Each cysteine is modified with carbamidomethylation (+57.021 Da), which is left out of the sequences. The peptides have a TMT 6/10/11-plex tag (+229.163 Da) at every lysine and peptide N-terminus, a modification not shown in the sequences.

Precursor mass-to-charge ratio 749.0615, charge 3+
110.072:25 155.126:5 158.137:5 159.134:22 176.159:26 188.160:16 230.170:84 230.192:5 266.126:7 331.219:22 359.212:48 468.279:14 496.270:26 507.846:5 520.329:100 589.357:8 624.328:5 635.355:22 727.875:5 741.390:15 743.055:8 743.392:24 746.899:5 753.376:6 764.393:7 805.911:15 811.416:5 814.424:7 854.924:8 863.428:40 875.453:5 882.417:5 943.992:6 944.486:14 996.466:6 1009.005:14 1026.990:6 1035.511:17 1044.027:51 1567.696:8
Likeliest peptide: EHQEENQKEN[+0.9840]KGS
Match confidence: 99%
Molecular formula: C85[13C]12H156N23[15N]3O34
Precursor mass error: +1.6 ppm
Share of listed intensity explained: 70%
Stretches of unproven order: Q7-K8, K11-S13
Ion assignments:
110.072 25 immonium H
155.126 5 n/a
158.137 5 n/a
159.134 22 n/a
176.159 26 n/a
188.160 16 n/a
230.170 84 whole tag
230.192 5 n/a
266.126 7 HQ internal
331.219 22 a1
359.212 48 b1
468.279 14 a2
496.270 26 b2
507.846 5 n/a
520.329 100 y3
589.357 8 n/a
624.328 5 b3
635.355 22 y4
727.875 5 n/a
741.390 15 b8^2
743.055 8 p-H2O^3
743.392 24 p-NH3^3
746.899 5 y9^2
753.376 6 b4
764.393 7 y5
805.911 15 b9^2
811.416 5 y10^2
814.424 7 n/a
854.924 8 b10-NH3^2
863.428 40 b10^2
875.453 5 y11^2
882.417 5 b5
943.992 6 y12^2
944.486 14 n/a
996.466 6 b6
1009.005 14 n/a
1026.990 6 n/a
1035.511 17 n/a
1044.027 51 n/a
1567.696 8 n/a

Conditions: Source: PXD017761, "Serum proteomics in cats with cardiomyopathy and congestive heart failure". Sampled organism(s): Felis catus. Conditions of this sample: material: serum. Digestion of the proteins employed trypsin. MS used: Q Exactive.